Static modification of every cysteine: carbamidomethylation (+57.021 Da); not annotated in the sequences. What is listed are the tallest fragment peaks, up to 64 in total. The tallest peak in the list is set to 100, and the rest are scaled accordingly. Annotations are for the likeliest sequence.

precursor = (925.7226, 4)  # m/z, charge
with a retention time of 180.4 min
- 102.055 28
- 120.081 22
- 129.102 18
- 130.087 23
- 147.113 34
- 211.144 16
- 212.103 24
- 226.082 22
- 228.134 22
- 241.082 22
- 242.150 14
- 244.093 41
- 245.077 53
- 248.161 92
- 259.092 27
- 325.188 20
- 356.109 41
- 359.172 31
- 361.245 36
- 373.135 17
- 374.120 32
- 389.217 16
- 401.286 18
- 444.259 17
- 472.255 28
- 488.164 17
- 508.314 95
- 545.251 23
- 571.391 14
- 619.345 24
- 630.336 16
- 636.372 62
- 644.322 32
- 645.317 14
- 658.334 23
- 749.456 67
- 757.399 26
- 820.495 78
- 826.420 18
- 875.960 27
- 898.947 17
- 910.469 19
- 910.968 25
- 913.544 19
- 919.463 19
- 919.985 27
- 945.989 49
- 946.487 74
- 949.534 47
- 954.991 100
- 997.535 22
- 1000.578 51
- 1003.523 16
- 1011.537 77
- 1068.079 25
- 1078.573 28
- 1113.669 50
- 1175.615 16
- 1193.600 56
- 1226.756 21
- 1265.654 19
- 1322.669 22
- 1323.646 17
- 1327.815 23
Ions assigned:
147.113 → y1
248.161 → y2
361.245 → y3
508.314 → y4
636.372 → y5
749.456 → y6
820.495 → y7
949.534 → y8
1078.573 → y9
1193.600 → y10
1322.669 → y11
211.144 → b2
325.188 → b3
472.255 → b4
658.334 → b5
757.399 → b6
1175.615 → b10
826.420 → b14^2
875.960 → b15^2
919.463 → b16^2
954.991 → b17^2
1011.537 → b18^2
1068.079 → b19^2
129.102 → y1-H2O
130.087 → y1-NH3
619.345 → y5-NH3
910.469 → b16-H2O^2
910.968 → b16-NH3^2
945.989 → b17-H2O^2
946.487 → b17-NH3^2
444.259 → a4
630.336 → a5
212.103 → internal PN
226.082 → internal NE-H2O
228.134 → internal QV
241.082 → internal EE-H2O
242.150 → internal LQ
244.093 → internal NE
245.077 → internal ED
259.092 → internal EE
356.109 → internal EED-H2O
359.172 → internal PNF
373.135 → internal NEE
374.120 → internal EED
389.217 → internal LQF
488.164 → internal NEED
545.251 → internal PNFW
644.322 → internal PNFWV
102.055 → Imm-E
120.081 → Imm-F
Putative peptide: IPNFWVTAFVNHPQVSALLNEEDEEALQFLTK
Confidence: 99%
Elemental formula: C171H255N41O51
Calculated mass: 3698.8621 Da
Error: -0.2 ppm
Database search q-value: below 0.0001
Protein match: SET protein (DPMN_149812, A0A9D4FEH6)
Precursor neutral mass: 3698.861 Da
Residues the ladder does not order: I1-P2, T7-V10, N11-Q14, N20-E21

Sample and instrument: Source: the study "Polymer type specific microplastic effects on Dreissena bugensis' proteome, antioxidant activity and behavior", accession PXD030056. Sample origin: Dreissena rostriformis bugensis. Conditions of this sample: material: digestive gland. Enzyme: trypsin. Instrument: Q Exactive HF-X.